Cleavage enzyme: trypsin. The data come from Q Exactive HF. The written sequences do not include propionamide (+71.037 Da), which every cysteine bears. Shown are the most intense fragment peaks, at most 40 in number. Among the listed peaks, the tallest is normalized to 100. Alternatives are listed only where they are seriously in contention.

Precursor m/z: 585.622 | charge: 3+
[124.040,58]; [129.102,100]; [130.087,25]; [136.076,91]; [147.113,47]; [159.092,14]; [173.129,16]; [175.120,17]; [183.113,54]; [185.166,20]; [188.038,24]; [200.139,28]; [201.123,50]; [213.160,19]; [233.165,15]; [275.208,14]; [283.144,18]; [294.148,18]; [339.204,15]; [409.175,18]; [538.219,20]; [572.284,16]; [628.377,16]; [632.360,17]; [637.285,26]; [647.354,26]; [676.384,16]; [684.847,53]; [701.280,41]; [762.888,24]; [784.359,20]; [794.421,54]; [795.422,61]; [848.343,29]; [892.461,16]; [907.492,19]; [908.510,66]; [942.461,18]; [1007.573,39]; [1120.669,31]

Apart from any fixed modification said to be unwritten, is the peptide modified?
Yes - oxidation on M13.

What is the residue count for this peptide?
Peptide length = 14 residues.

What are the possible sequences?
EGHPILFLFYEDM[Oxidation]K 99%

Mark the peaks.
147.113 = y(1), 294.148 = y(2), 409.175 = y(3), 538.219 = y(4), 701.280 = y(5), 848.343 = y(6), 647.354 = b(6), 794.421 = b(7), 129.102 = y(1)-H2O, 130.087 = y(1)-NH3, 637.285 = y(5)-CH4SO, 136.076 = Imm-Y
Apparently also in the isolation window: GM[Oxidation]GGAFVLVLYDEIKK (3+, m/z 585.98): 275.208 = y(2), 632.360 = y(5), 795.422 = y(6), 908.510 = y(7), 1007.573 = y(8), 1120.669 = y(9)